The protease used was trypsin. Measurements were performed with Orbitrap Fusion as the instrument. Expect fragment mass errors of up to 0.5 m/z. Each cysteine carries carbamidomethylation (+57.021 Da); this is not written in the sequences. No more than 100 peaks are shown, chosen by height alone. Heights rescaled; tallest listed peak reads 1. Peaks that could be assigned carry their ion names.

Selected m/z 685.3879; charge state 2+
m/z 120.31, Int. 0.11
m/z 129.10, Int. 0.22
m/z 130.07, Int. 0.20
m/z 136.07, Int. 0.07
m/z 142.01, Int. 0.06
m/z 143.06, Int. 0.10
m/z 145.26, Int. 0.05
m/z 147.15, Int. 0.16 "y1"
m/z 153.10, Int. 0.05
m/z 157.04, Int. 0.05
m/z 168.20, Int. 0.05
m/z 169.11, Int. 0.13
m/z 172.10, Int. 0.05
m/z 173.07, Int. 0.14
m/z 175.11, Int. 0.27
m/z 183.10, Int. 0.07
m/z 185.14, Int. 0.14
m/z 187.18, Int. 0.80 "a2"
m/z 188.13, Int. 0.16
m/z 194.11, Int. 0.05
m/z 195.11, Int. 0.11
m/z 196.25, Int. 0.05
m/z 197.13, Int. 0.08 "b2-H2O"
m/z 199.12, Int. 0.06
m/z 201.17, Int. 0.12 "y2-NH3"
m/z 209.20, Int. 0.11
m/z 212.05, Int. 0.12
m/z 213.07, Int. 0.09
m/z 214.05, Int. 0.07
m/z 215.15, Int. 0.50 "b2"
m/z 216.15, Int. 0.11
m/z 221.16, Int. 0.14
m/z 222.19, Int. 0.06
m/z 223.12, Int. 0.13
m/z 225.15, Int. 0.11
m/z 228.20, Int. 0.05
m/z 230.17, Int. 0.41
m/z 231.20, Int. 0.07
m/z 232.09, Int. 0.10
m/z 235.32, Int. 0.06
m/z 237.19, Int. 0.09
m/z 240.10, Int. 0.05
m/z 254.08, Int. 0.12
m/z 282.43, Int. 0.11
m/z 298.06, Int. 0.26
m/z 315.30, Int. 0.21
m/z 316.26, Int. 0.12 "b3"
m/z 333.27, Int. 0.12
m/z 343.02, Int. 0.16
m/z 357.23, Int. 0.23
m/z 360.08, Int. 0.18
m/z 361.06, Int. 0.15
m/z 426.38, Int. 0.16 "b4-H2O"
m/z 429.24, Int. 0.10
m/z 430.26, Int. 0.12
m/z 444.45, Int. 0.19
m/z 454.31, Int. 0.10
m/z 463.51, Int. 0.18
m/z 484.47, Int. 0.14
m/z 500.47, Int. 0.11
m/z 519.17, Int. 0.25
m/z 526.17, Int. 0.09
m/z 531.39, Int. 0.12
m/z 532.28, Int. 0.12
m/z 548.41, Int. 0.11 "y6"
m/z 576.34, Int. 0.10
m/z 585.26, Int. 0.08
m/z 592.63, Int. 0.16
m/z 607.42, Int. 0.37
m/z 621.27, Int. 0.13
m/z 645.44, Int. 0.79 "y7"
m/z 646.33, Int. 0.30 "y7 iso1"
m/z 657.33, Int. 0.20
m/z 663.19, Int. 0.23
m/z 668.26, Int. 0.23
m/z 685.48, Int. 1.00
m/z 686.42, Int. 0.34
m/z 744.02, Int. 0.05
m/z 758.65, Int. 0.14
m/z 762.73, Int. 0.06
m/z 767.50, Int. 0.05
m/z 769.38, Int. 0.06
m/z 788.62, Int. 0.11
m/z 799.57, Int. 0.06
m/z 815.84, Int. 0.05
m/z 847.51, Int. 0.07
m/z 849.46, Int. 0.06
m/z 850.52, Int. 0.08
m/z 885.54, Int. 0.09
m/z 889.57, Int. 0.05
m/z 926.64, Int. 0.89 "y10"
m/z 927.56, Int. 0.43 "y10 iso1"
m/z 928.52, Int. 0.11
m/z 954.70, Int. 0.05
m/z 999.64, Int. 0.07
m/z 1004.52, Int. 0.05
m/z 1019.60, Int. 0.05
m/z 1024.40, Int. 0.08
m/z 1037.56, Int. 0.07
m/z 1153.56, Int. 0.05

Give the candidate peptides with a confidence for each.
#1 TLTQPALPSTAAAK, probability 99%